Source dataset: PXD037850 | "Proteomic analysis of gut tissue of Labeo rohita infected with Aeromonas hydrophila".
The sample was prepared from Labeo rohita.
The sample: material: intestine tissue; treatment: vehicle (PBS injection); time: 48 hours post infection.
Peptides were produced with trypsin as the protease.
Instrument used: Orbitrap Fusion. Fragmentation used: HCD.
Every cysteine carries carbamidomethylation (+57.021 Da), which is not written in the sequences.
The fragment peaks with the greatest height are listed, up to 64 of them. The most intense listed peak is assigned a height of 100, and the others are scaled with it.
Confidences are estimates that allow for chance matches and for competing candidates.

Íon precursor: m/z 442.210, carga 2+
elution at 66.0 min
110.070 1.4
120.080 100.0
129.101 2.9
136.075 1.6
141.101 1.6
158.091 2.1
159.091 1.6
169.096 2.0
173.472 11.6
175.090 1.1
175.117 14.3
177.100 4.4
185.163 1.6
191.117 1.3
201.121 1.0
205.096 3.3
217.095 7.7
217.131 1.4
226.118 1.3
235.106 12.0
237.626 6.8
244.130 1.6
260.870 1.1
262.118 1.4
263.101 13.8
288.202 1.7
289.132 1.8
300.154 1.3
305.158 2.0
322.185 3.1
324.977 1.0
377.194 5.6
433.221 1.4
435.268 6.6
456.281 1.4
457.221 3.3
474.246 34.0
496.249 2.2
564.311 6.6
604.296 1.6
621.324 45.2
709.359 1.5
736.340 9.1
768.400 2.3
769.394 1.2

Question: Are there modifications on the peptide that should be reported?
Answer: Negative.

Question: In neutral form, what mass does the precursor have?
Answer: In daltons, 882.405, from (m/z − 1.00728) × 2.

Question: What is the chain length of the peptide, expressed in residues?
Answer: Its length is 7 residues.

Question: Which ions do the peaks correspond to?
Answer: 175.12 = y1, 377.19 = y3, 474.25 = y4, 237.63 = y4²⁺, 736.34 = y6, 263.10 = b2, 158.09 = y1-NH3, 289.13 = y2-NH3, 457.22 = y4-NH3, 235.11 = a2, 141.10 = int. PA-CO, 169.10 = int. PA, 120.08 = imm(F)

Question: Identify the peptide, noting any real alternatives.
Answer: FDFPAMR
Estimated confidence: 99%
Probably mixed in: GGFGELFR/2 at m/z 441.73, with 262.12 = b3, 322.19 = y2, 435.27 = y3, 564.31 = y4, 768.40 = y6